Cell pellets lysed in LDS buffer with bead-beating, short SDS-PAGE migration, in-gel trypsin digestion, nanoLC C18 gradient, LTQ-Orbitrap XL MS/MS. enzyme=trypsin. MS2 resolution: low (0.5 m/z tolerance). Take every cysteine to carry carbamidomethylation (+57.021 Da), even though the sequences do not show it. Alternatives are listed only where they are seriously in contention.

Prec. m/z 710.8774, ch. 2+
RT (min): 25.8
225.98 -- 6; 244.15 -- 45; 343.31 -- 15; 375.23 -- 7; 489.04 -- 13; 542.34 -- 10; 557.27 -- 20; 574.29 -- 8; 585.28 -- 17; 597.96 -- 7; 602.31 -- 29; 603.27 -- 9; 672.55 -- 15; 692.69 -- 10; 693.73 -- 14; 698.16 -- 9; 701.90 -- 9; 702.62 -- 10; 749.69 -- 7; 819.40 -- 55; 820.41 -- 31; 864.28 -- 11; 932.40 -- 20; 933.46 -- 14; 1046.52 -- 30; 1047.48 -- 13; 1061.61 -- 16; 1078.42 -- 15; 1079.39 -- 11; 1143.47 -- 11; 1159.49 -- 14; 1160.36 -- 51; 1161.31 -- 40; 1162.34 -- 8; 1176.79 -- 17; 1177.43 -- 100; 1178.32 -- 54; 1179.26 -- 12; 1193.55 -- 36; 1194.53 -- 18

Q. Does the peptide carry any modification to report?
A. None.

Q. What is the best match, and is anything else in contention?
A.
- INFNLFDDVVPK | very high

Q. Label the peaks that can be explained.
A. 225.98 [y2-H2O]; 244.15 [y2]; 343.31 [y3]; 375.23 [b3]; 557.27 [y5]; 574.29 [a5]; 585.28 [b5-NH3]; 602.31 [b5]; 603.27 [b5 iso1]; 701.90 [precursor-H2O++]; 819.40 [y7]; 820.41 [y7 iso1]; 864.28 [b7]; 932.40 [y8]; 933.46 [y8 iso1]; 1046.52 [y9]; 1047.48 [y9 iso1]; 1078.42 [b9]; 1079.39 [b9 iso1]; 1159.49 [b10-H2O]; 1177.43 [b10]; 1178.32 [b10 iso1]; 1193.55 [y10]; 1194.53 [y10 iso1]

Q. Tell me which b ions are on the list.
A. b3, b5, b7, b9 and b10.

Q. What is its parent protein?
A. Peptidyl-prolyl cis-trans isomerase (LEL_00832, A0A168K6K4, Akanthomyces lecanii), residues 33 to 44.

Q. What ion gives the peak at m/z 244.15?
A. m/z: 244.15 | Ion: y2 | Description: the last 2 residues (PK), charge 1+